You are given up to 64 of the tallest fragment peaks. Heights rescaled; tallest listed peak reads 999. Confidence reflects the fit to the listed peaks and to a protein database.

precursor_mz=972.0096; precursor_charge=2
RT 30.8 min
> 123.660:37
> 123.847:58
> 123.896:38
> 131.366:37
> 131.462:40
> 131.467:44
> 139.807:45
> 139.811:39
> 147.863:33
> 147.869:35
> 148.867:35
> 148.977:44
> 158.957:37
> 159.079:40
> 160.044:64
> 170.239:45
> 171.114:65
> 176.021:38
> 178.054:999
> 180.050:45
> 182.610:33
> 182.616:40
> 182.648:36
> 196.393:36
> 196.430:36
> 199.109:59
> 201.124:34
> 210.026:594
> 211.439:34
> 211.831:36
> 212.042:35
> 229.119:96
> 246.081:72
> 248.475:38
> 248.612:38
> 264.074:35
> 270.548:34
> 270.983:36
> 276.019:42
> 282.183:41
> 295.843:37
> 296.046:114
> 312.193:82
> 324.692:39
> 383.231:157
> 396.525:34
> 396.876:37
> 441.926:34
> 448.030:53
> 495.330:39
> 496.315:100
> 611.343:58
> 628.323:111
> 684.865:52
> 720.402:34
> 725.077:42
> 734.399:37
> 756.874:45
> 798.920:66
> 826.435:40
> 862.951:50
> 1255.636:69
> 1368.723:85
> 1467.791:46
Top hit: TPIAIDSQKWDIVEAGLS
Est. probability: 99%
Could also be: none in contention
Formula: C87H139N21O29 | Calculated mass: 1942.0048 Da | Mass error: -0.1 ppm | Intensity explained: 25% | Bonds covered: 11 of 17 | Organism: Kuenenia stuttgartiensis | Observed mass: 1942.005 Da | Peptide ends: one end was not made by the enzyme | Order not shown by the fragments: T1-P2, S7-Q8, K9-D11, A15-G16, L17-S18
Matched peaks: 199.109 [b2+]; 312.193 [b3+]; 383.231 [b4+]; 496.315 [b5+]; 611.343 [b6+]; 826.435 [b8+]; 1255.636 [b11+]; 628.323 [b11++]; 1368.723 [b12+]; 684.865 [b12++]; 1467.791 [b13+]; 734.399 [b13++]; 798.920 [b14++]; 862.951 [b16++]; 201.124 [y2-H2O+]; 171.114 [a2+]; 282.183 [internal-PIA]

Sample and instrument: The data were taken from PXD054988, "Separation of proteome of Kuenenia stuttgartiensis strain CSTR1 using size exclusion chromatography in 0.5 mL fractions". Biological source: Candidatus Kuenenia stuttgartensis. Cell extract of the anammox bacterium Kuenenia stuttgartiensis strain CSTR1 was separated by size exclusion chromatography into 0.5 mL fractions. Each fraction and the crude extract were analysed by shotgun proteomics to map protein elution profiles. Recorded for this sample: run type: fraction series; strain: CSTR1; material: cell extract; extract: size exclusion fraction F17 (0.5 mL); fraction: F17. Protease for the digest: trypsin. Instrument: Orbitrap Fusion; fragmentation: HCD.